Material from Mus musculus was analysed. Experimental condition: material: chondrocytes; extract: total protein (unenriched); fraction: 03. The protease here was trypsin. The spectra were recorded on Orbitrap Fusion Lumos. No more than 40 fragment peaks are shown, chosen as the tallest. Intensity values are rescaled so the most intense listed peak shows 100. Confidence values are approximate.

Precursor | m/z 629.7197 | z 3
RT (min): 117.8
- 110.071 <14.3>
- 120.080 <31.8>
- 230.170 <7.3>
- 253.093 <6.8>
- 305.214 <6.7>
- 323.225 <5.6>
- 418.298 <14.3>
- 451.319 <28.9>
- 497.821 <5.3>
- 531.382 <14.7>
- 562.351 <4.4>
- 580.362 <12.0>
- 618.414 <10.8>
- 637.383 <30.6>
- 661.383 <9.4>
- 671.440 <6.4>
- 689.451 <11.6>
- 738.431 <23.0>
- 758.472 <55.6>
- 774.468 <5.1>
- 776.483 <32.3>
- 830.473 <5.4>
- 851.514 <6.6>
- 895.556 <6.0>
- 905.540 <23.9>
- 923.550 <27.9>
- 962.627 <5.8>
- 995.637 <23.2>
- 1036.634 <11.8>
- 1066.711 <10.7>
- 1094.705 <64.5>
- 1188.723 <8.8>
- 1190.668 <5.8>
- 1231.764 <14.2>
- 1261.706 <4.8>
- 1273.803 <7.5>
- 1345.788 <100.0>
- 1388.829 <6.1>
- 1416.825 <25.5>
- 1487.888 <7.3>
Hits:
- [TMTpro]-LLSASFLLTGEK[TMTpro] | very strong, 99%
Modified residues: a TMTpro tag on the N-terminus and a TMTpro tag on K12
Formula: C75[13C]14H149N15[15N]4O24
Backbone bonds with an ion: 11 of 11
Precursor neutral mass: 1886.137 Da
Residues the ladder does not order: none
Ions assigned:
y1	451.319
y2	580.362
y3	637.383
y4	738.431
y5	851.514
b1	418.298
b2	531.382
b3	618.414
b4	689.451
b5	776.483
b6	923.550
b7	1036.634
y2-18	562.351
b4-18	671.440
b5-18	758.472
b6-18	905.540
a6	895.556
imm F	120.080
cleaved tag	305.214